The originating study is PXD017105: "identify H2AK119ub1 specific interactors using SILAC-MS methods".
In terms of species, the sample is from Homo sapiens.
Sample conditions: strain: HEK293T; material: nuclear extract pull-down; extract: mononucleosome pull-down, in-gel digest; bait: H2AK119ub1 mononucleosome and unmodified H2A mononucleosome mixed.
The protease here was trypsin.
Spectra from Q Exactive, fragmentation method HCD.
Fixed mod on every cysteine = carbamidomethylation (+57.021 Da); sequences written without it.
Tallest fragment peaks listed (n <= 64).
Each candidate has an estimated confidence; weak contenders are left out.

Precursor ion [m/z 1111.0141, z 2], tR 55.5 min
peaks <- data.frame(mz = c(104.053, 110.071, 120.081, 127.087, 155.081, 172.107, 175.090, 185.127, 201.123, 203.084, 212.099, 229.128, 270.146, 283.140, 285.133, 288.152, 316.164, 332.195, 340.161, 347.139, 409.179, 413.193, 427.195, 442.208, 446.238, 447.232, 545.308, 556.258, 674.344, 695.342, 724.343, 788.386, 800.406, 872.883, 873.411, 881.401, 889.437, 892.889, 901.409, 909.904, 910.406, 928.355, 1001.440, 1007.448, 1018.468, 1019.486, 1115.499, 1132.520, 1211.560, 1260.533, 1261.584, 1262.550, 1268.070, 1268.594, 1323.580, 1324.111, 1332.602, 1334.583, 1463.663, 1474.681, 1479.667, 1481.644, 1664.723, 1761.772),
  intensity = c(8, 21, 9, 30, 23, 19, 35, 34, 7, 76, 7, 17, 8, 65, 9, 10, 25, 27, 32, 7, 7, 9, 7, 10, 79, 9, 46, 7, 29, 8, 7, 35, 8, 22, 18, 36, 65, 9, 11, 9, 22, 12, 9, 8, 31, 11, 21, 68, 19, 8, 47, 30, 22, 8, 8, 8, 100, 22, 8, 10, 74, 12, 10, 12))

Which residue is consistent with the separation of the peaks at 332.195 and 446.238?
A difference of 114.043 is observed; it matches asparagine (N), residue mass 114.043.

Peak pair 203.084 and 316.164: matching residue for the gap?
Taking the difference yields 113.080, in agreement with leucine or isoleucine (L/I), residue mass 113.084.

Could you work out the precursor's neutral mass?
Taking the proton mass 1.00728 off the m/z and then multiplying by 2 gives 2220.014 Da.

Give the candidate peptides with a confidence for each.
AMLSGPGQFAENETNEVNFR[Label:13C(6)15N(4)] [99%]

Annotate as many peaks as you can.
y(1)	185.127
y(2)	332.195
y(3)	446.238
y(4)	545.308
y(5)	674.344
y(6)	788.386
y(8)	1018.468
y(9)	1132.520
y(10)	1261.584
y(12)	1479.667
y(14)	1664.723
y(15)	1761.772
y(15)++	881.401
y(16)++	909.904
b(2)	203.084
b(3)	316.164
b(9)	889.437
b(13)	1332.602
y(8)-NH3	1001.440
y(9)-NH3	1115.499
y(15)-NH3++	872.883
y(16)-NH3++	901.409
b(5)-H2O	442.208
b(8)-H2O	724.343
a(2)	175.090
internal-GP-CO	127.087
internal-GP	155.081
internal-LS	201.123
internal-PGQ	283.140
internal-GPGQ	340.161
immonium M	104.053
immonium F	120.081

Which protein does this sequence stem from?
Elongin-C (ELOC, Q15369), residues 44 to 63.

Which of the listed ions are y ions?
y1, y2, y3, y4, y5, y6, y8, y9, y10, y12, y14, y15 and y16.

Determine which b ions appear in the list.
b2, b3, b9 and b13.

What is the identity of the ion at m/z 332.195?
The ion y(2) gives the peak at m/z 332.195; it corresponds to the last 2 residues (FR), charge 1+.